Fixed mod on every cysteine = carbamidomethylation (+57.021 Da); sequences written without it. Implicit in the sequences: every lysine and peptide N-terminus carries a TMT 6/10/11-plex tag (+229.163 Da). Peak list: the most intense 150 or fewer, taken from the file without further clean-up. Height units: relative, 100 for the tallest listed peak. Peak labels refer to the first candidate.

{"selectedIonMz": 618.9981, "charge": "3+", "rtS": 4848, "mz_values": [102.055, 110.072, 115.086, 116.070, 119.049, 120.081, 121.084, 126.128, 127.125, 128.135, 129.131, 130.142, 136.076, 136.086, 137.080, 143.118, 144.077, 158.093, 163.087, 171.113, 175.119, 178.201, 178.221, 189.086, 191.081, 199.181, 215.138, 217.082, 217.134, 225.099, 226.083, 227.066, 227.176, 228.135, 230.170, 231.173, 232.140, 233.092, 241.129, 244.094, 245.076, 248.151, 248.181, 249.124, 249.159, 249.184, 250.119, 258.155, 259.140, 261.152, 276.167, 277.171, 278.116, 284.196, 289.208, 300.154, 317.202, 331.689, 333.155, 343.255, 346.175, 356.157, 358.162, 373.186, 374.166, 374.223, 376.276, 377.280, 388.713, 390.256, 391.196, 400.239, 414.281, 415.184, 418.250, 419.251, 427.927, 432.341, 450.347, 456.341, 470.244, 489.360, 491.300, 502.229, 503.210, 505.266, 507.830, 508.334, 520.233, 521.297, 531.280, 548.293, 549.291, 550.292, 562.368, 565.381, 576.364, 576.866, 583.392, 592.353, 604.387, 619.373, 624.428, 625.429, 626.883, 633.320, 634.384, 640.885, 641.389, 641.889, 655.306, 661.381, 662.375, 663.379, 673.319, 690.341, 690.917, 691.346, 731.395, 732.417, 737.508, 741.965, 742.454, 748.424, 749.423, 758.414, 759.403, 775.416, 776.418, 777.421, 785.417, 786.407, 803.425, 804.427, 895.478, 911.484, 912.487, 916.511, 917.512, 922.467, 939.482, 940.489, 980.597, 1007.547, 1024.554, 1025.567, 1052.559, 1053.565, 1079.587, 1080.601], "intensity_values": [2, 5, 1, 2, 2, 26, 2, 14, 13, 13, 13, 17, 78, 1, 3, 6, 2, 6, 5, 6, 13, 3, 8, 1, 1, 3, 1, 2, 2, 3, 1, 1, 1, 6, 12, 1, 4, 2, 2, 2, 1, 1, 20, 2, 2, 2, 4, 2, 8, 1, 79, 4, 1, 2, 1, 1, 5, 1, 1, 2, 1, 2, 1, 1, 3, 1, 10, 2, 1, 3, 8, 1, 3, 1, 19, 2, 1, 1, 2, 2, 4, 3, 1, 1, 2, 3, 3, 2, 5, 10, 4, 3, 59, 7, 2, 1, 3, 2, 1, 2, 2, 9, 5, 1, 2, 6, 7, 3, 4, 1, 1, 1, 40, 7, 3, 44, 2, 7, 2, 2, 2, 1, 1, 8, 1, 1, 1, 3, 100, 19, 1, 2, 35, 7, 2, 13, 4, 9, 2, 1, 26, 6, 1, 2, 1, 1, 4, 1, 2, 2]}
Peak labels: 175.12 = y1, 276.17 = y2, 391.20 = y3, 520.23 = y4, 633.32 = y5, 690.34 = y6, 803.43 = y7, 916.51 = y8, 317.20 = b1, 418.25 = b2, 549.29 = b3, 662.38 = b4, 776.42 = b5, 939.48 = b6, 1052.56 = b7, 158.09 = y1-NH3, 258.16 = y2-H2O, 259.14 = y2-NH3, 373.19 = y3-H2O, 374.17 = y3-NH3, 502.23 = y4-H2O, 503.21 = y4-NH3, 673.32 = y6-NH3, 785.42 = y7-H2O, 786.41 = y7-NH3, 400.24 = b2-H2O, 531.28 = b3-H2O, 758.41 = b5-H2O, 289.21 = a1, 390.26 = a2, 521.30 = a3, 634.38 = a4, 748.42 = a5, 911.48 = a6, 143.12 = int. LG-CO, 171.11 = int. LG, 189.09 = int. DT-CO, 199.18 = int. LL-CO, 217.08 = int. DT, 227.07 = int. ED-H2O, 227.18 = int. LL, 228.14 = int. IN, 245.08 = int. ED, 250.12 = int. NY-CO, 278.12 = int. NY, 284.20 = int. LLG, 300.15 = int. GLE, 358.16 = int. LED, 415.18 = int. GLED, 102.06 = immonium E, 136.08 = immonium Y, 230.17 = tag ion, 126.13 = reporter, 127.13 = reporter, 128.14 = reporter, 129.13 = reporter, 130.14 = reporter, 137.08 = immonium Y isotope, 231.17 = tag ion isotope, 277.17 = y2 isotope, 419.25 = b2 isotope, 550.29 = b3 isotope, 663.38 = b4 isotope, 691.35 = y6 isotope, 749.42 = a5 isotope, 777.42 = b5 isotope, 804.43 = y7 isotope, 912.49 = a6 isotope, 917.51 = y8 isotope, 940.49 = b6 isotope, 1053.57 = b7 isotope
First choice: STMINYLLGLEDTR
Confidence: 0.99
Alternative assignments: none
PTMs: only the fixed ones
Intensity explained: 78%
Backbone bonds with an ion: 13 of 13
Protein match: Sarcalumenin (Srl, Q7TQ48)
Position in protein: 106-119
Observed mass: 1853.972 Da

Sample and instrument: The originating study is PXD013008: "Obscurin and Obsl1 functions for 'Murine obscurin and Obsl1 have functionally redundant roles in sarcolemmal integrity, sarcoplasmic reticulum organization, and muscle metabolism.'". The sample was prepared from Mus musculus. Experimental condition: run type: fraction series; material: soleus muscle. The proteins had been digested by trypsin. The peptide ions were fragmented by HCD; the mass spectrometer was LTQ Orbitrap Elite.